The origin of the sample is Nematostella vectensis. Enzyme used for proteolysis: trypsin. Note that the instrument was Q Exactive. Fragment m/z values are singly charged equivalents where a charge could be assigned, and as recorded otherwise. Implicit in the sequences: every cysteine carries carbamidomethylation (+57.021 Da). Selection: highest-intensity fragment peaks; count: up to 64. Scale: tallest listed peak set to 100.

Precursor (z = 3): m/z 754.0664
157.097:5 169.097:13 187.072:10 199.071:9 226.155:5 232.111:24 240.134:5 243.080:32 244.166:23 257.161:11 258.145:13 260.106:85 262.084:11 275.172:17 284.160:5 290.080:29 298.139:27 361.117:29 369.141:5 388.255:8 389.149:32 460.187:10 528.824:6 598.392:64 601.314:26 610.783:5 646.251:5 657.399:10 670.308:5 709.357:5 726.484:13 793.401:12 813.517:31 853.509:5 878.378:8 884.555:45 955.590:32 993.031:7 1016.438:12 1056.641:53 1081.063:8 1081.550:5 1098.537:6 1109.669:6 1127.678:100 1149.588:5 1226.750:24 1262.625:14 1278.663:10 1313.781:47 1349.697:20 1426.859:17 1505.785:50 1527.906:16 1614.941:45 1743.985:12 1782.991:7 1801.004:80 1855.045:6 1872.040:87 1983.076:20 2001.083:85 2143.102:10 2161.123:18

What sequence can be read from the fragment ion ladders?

A neutral mass of 2259.177 Da follows from the precursor at m/z 754.0664 with charge 3+.

y ladder (C-terminus first), start = water + proton (19.018):
y2 275.172: +256.154 = a mass that would fit K + Q
y3 388.255: +113.083 = L/I
y5 598.392: +210.137 = a mass that would fit L/I + P
y6 726.484: +128.092 = K
y7 813.517: +87.033 = S
y8 884.555: +71.038 = A
y9 955.590: +71.035 = A
y10 1056.641: +101.051 = T
y11 1127.678: +71.037 = A
y12 1226.750: +99.072 = V
y13 1313.781: +87.031 = S
y14 1426.859: +113.078 = L/I
y15 1527.906: +101.047 = T
y16 1614.941: +87.035 = S
y17 1743.985: +129.044 = E
y18 1801.004: +57.019 = G
y19 1872.040: +71.036 = A
y20 2001.083: +129.043 = E
y21 2161.123: +160.040 = C(+57.02)
From the final y ion to the full peptide (MH+): 99.06 = V

Take a proton (1.007) as the start and read the b series from the N-terminus:
b2 260.106: +259.099 = a mass that would fit C(+57.02) + V, or M + Q
b3 389.149: +129.043 = E
b4 460.187: +71.038 = A
b? 646.251: +186.064 = a mass that would fit W, or A + D, or E + G

So far the sequence reads VCEAGESTLSVATAASK(210.137 Da)L(256.154 Da), with masses in place of the unread parts. Mass does not tell L from I, so L stands for either.

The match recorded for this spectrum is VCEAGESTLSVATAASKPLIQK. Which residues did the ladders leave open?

Gap 210.137 -> PL (210.137)
Gap 256.154 -> QK (256.154)
Peptide mass: 2259.178 Da (calculated).

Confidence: confident, 99%
Ions assigned: {"y(2)": 275.17, "y(3)": 388.26, "y(5)": 598.39, "y(6)": 726.48, "y(7)": 813.52, "y(8)": 884.56, "y(9)": 955.59, "y(10)": 1056.64, "y(10)²⁺": 528.82, "y(11)": 1127.68, "y(12)": 1226.75, "y(13)": 1313.78, "y(13)²⁺": 657.40, "y(14)": 1426.86, "y(15)": 1527.91, "y(16)": 1614.94, "y(17)": 1743.99, "y(18)": 1801.00, "y(19)": 1872.04, "y(20)": 2001.08, "y(21)": 2161.12, "y(21)²⁺": 1081.06, "b(2)": 260.11, "b(3)": 389.15, "b(4)": 460.19, "b(6)": 646.25, "y(2)-H2O": 257.16, "y(2)-NH3": 258.15, "y(11)-H2O": 1109.67, "y(18)-H2O": 1782.99, "y(20)-H2O": 1983.08, "y(21)-H2O": 2143.10, "b(10)-H2O": 1016.44, "a(2)": 232.11, "int. GE": 187.07, "int. KP": 226.16, "int. CE-CO": 262.08, "int. CE": 290.08, "int. CEA": 361.12}